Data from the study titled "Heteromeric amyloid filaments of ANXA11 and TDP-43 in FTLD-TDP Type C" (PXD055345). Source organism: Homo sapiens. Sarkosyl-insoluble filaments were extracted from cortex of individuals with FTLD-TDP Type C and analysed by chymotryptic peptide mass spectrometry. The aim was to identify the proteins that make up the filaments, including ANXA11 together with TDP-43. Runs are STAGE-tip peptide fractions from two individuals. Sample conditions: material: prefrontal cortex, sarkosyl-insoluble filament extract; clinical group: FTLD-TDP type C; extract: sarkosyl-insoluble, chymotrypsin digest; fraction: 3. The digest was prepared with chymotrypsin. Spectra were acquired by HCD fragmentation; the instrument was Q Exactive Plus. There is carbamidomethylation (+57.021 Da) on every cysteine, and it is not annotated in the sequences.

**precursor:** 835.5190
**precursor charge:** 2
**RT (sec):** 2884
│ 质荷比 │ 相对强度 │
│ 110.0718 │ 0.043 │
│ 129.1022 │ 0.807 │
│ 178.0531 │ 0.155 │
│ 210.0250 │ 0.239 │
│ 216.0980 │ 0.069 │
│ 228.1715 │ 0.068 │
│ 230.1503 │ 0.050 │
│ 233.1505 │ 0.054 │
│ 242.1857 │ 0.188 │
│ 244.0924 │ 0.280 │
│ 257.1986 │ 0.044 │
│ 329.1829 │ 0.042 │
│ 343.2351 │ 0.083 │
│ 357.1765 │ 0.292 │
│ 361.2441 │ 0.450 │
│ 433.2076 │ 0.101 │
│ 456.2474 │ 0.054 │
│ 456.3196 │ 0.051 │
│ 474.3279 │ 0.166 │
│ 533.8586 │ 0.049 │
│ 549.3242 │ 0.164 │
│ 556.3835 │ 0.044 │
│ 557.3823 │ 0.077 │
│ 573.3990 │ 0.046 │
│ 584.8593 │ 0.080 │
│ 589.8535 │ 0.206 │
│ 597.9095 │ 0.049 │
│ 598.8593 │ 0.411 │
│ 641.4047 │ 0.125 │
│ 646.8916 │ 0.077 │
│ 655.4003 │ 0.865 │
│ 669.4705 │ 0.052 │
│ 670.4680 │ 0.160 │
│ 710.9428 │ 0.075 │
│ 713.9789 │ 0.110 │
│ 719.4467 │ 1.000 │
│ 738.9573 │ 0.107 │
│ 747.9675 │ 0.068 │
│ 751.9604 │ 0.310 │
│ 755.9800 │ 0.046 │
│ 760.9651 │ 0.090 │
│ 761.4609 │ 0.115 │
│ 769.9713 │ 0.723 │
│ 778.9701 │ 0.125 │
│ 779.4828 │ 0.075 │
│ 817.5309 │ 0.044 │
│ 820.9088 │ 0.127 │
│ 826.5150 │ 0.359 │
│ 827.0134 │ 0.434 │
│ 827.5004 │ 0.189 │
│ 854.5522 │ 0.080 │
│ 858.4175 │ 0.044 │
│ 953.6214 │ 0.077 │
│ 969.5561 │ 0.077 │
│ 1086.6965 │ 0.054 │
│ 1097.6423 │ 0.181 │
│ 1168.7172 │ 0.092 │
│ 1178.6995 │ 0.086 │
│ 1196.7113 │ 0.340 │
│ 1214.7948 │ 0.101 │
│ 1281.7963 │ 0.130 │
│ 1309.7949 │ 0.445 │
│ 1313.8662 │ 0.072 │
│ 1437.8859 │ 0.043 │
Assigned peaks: 233.15 is y2 +TL, 361.24 is y3 +K, 474.33 is y4 +I, 573.40 is y5 +V, 1086.70 is y10, 1214.79 is y11 +K, 1313.87 is y12 +V, 713.98 is y13²⁺ +L, 244.09 is b2 +NE, 357.18 is b3 +L, 456.25 is b4 +V, 969.56 is b9, 1097.64 is b10 +K, 549.32 is b10²⁺, 1196.71 is b11 +V, 598.86 is b11²⁺, 1309.79 is b12 +I, 655.40 is b12²⁺, 1437.89 is b13 +K, 719.45 is b13²⁺, 769.97 is b14²⁺ +T, 343.24 is y3-H2O, 456.32 is y4-H2O, 1178.70 is b11-H2O, 589.85 is b11-H2O²⁺, 646.89 is b12-NH3²⁺, 760.97 is b14-H2O²⁺, 761.46 is b14-NH3²⁺, 216.10 is a2, 329.18 is a3, 1168.72 is a11, 1281.80 is a12, 826.52 is prec-H2O²⁺, 827.01 is prec-NH3²⁺, 228.17 is internal VK, 230.15 is internal KT, 242.19 is internal IK
Candidate: NELVKSRAAKVIKTL
Match confidence: high, 99%
Modified residues: none | Elemental formula: C74H136N22O21 | Precursor error: -1.0 ppm | Taxon: Homo sapiens | Observed mass: 1669.023 Da | Stretches of unproven order: N1-E2, S6-A9